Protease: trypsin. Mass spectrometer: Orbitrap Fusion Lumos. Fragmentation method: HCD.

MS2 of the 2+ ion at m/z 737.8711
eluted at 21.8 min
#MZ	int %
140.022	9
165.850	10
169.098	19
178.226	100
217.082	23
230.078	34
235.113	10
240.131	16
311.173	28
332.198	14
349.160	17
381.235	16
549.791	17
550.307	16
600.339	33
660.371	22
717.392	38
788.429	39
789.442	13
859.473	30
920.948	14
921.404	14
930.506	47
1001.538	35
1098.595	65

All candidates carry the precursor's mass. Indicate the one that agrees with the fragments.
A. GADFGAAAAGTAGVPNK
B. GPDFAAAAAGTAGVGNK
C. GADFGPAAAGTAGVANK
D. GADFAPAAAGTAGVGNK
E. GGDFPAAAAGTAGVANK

(E)

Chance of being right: 0.99
Fragment matches: internal-PA = 169.098; b3 = 230.078; internal-PAAA = 311.173; y3 = 332.198; y7 = 660.371; y8 = 717.392; y9 = 788.429; y10 = 859.473; y11 = 930.506; y12 = 1001.538; y13 = 1098.595